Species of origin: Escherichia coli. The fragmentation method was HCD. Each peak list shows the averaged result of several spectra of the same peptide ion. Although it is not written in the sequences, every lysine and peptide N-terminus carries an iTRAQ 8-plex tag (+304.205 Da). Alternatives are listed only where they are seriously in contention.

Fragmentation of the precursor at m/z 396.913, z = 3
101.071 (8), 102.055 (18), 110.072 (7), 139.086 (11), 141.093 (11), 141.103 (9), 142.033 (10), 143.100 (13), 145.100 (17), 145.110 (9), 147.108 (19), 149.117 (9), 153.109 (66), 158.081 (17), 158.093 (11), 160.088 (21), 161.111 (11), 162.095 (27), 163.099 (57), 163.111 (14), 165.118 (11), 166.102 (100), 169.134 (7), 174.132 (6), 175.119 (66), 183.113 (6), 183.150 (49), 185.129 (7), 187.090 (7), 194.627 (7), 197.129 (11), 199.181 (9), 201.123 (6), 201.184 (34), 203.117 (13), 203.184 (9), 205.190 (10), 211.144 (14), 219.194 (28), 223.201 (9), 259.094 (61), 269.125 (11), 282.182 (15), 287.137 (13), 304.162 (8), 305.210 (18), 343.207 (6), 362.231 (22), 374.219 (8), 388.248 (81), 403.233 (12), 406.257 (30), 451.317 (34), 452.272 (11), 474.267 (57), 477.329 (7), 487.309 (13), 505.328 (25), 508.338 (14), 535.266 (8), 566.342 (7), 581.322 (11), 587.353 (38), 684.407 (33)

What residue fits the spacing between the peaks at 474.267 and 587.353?
Difference 113.086, in line with leucine or isoleucine (L/I) (residue mass 113.084).

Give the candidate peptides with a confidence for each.
TVPLAVER, 99%

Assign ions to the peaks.
ion	m/z
y1+	175.119
y2+	304.162
y3+	403.233
y4+	474.267
y5+	587.353
y6+	684.407
b1+	406.257
b2+	505.328
y1-NH3+	158.093
y2-NH3+	287.137
a2+	477.329
int(PLA)	282.182
imm(E)	102.055
intact tag	305.210

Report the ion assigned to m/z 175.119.
The identity of the m/z 175.119 peak is y1+: the last residue (R), charge 1+.

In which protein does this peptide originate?
N-acetylmuramic acid 6-phosphate etherase (murQ, P76535), residues 36 to 43.